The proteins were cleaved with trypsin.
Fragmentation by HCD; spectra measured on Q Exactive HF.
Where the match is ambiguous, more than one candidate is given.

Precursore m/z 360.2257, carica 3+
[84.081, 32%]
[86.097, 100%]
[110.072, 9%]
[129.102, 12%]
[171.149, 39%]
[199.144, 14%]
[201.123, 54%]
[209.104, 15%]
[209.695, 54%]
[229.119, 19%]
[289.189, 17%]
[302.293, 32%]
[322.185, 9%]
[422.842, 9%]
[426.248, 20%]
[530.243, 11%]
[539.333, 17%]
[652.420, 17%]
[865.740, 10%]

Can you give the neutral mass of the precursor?
Taking the proton mass 1.00728 off the m/z and then multiplying by 3 gives 1077.655 Da.

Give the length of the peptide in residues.
It contains 10 residues.

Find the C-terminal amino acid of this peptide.
That is lysine (K).

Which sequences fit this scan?
VVDLLIHAAK
Est. probability: 99%
Lower-ranked matches: nothing close

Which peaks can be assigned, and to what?
86.097 immonium L/I | 201.123 y2-17 | 171.149 a2 | 84.081 immonium K-17 | 426.248 y4 | 229.119 int. DL | 652.420 y6 | 539.333 y5 | 289.189 y3 | 209.104 int. HA | 199.144 b2 | 129.102 y1-18 | 110.072 immonium H

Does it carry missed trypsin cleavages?
Count: 0.

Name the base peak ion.
m/z 86.097 = immonium L/I; the immonium ion of leucine or isoleucine.